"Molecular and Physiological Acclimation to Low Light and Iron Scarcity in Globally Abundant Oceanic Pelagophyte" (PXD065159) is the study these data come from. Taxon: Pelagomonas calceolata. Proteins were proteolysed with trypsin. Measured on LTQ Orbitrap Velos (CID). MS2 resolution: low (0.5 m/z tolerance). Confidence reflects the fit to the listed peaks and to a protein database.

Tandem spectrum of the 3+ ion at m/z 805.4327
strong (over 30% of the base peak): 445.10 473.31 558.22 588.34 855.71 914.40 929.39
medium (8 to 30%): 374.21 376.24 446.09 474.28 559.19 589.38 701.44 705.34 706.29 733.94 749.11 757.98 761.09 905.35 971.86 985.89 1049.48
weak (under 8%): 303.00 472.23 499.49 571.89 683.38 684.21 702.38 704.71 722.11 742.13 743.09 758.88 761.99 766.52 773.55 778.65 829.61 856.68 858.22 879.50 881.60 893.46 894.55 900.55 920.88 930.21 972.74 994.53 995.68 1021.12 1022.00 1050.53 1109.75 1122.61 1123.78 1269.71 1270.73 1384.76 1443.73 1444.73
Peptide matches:
1. (ac)-MEAALFQDTPALLAAQLDPK(tmt) [99%]
Elemental formula: C106[13C]4H177N24[15N]O33S
Precursor error: -0.1 ppm
Intensity explained: 77%
Cleavages seen: 14 of 19
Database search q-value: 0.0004
Measured neutral mass: 2413.276 Da
Order not fixed by the main ion series: M1-E2, Q7-D8, P10-L13
Interpreted peaks: 376.24 -> y1+; 473.31 -> y2+; 588.34 -> y3+; 701.44 -> y4+; 829.61 -> y5+; 900.55 -> y6+; 733.94 -> y12++; 855.71 -> y14++; 929.39 -> y15++; 985.89 -> y16++; 1021.12 -> y17++; 303.00 -> b2+; 374.21 -> b3+; 445.10 -> b4+; 558.22 -> b5+; 705.34 -> b6+; 1049.48 -> b9+; 1443.73 -> b13+; 757.98 -> b14++; 914.40 -> b17++; 971.86 -> b18++; 749.11 -> b14-H2O++; 905.35 -> b17-H2O++ or b17-NH3++; 446.09 -> b4+ isotope; 474.28 -> y2+ isotope; 559.19 -> b5+ isotope; 589.38 -> y3+ isotope; 702.38 -> y4+ isotope; 706.29 -> b6+ isotope; 1050.53 -> b9+ isotope; 1444.73 -> b13+ isotope